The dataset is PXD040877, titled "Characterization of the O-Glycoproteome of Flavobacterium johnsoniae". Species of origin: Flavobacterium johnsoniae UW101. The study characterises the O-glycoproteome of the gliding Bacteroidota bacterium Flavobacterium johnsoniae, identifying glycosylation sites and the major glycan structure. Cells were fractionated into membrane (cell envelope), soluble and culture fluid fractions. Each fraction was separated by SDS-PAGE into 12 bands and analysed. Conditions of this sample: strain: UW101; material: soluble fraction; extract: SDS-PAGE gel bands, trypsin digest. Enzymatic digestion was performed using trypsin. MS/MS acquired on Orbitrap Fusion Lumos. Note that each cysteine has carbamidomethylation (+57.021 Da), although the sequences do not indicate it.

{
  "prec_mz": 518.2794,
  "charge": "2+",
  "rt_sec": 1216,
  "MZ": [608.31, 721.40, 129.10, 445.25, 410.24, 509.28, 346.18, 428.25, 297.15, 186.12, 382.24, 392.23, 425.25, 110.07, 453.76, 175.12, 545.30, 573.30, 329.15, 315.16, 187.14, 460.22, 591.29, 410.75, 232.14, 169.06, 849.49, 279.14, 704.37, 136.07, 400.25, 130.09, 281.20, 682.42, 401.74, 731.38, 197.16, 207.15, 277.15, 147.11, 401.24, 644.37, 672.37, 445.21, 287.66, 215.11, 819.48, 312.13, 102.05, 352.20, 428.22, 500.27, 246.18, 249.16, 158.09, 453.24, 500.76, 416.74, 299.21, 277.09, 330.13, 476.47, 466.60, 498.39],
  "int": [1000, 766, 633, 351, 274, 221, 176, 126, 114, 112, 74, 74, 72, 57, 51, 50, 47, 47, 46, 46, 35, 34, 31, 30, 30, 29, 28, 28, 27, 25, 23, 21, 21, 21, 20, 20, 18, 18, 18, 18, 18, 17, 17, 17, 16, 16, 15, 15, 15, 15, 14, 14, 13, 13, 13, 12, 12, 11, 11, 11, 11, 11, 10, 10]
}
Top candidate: EGKLYVNGR, probability 99%
Chemical formula: C45H74N14O14 | Theoretical neutral mass: 1034.5509 Da | Mass error: -6.4 ppm | Share of listed intensity explained: 73% | Bonds covered: 8 of 8 | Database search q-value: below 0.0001 | From protein: Glyceraldehyde-3-phosphate dehydrogenase (Fjoh_4590, A5FB24) | Species: Flavobacterium johnsoniae | Measured neutral mass: 1034.544 Da
What each peak is: 102.05 is a(1) | 136.07 is immonium Y | 158.09 is y(1)-NH3 | 169.06 is b(2)-H2O | 175.12 is y(1) | 186.12 is int(GK) | 215.11 is y(2)-NH3 | 232.14 is y(2) | 249.16 is int(LY-CO) | 277.15 is int(LY) | 297.15 is b(3)-H2O | 299.21 is int(GKL) | 315.16 is b(3) | 329.15 is y(3)-NH3 | 346.18 is y(3) | 400.25 is a(4) | 410.24 is b(4)-H2O | 416.74 is y(7)-NH3++ | 425.25 is y(7)++ | 428.22 is y(4)-NH3 | 428.25 is b(4) | 445.25 is y(4) | 453.76 is y(8)++ | 509.28 is p-H2O++ | 573.30 is b(5)-H2O | 591.29 is y(5)-NH3 | 608.31 is y(5) | 672.37 is b(6)-H2O | 704.37 is y(6)-NH3 | 721.40 is y(6) | 849.49 is y(7)
Likely co-fragmented peptide: TIHTVVHVK/2 at m/z 517.31, with 147.11 is y(1) | 246.18 is y(2) | 352.20 is b(3) | 453.24 is b(4) | 682.42 is y(6) | 819.48 is y(7)